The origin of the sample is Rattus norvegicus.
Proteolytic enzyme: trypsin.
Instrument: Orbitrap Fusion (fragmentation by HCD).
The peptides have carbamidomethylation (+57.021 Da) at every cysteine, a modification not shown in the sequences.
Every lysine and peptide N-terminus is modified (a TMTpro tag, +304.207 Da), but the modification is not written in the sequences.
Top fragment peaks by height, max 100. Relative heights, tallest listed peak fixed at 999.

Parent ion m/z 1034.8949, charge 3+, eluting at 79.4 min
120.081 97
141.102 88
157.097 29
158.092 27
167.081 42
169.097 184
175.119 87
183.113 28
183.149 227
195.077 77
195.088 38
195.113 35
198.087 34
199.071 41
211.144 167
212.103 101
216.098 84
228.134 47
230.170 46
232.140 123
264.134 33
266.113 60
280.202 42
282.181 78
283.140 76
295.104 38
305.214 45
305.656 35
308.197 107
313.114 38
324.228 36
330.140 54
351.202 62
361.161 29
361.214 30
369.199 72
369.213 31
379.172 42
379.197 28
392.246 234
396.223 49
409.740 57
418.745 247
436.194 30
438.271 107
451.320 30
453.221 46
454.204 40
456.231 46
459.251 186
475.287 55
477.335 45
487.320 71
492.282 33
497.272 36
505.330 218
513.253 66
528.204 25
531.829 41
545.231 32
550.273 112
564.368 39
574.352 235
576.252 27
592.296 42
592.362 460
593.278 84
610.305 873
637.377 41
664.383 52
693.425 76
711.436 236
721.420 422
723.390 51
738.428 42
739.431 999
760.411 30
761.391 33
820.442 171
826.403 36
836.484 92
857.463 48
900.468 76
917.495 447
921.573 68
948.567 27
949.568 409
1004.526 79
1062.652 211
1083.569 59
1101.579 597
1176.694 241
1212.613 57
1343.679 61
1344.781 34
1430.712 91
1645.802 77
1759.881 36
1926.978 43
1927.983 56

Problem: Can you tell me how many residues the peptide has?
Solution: A total of 27 residues.

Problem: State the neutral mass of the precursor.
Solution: Multiplying (m/z − 1.00728) by 3 gives a neutral mass of 3101.663 Da.

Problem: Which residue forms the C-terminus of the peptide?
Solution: Arginine, i.e. R.

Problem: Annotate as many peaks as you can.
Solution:
- F immonium, 120.08
- int(PA-CO), 141.10
- y1-NH3, 158.09
- int(PA), 169.10
- y1, 175.12
- int(PI-CO), 183.15
- int(HG), 195.09
- int(PP), 195.11
- int(SQ-H2O), 198.09
- int(PI), 211.14
- int(NP), 212.10
- int(SQ), 216.10
- int(LN), 228.13
- y2, 232.14
- int(PAL), 282.18
- int(NPA), 283.14
- whole tag, 305.21
- y6++, 305.66
- int(PPL), 308.20
- int(PIL), 324.23
- int(QSN), 330.14
- y3, 369.20
- int(PALS), 369.21
- int(PGSH), 379.17
- int(PSPP), 379.20
- b1, 392.25
- int(LNPA), 396.22
- int(PGSHG), 436.19
- int(PILN), 438.27
- y4, 456.23
- y9++, 459.25
- a2, 477.34
- b2-H2O, 487.32
- int(PSPPL), 492.28
- int(PALSQ), 497.27
- b2, 505.33
- y5, 513.25
- a3, 564.37
- b3-H2O, 574.35
- y6-H2O, 592.30
- b3, 592.36
- y6-NH3, 593.28
- y6, 610.31
- a4, 711.44
- b4-H2O, 721.42
- y7, 723.39
- b4, 739.43
- y8, 820.44
- b5, 836.48
- y9-NH3, 900.47
- y9, 917.50
- a6, 921.57
- b6, 949.57
- y10, 1004.53
- b7, 1062.65
- y11-H2O, 1083.57
- y11, 1101.58
- b8, 1176.69
- y12-NH3, 1212.61
- y13, 1343.68
- b10, 1344.78
- y14, 1430.71
- y16, 1645.80
- y19, 1926.98
- y19 isotope, 1927.98

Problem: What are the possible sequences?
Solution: SLSFPILNPALSQSNQPSPPLPGSHGR
P(correct): 99%
Lower-ranked matches: none close

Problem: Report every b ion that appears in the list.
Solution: b1, b2, b3, b4, b5, b6, b7, b8 and b10.

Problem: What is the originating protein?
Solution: Ring finger protein 214 (Rnf214, D4A3V4), residues 483 to 509 (not unique: other genes encoding it, 1).

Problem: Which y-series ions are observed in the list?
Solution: y1, y2, y3, y4, y5, y6, y7, y8, y9, y10, y11, y13, y14, y16 and y19.

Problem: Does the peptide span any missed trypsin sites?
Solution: Zero missed sites.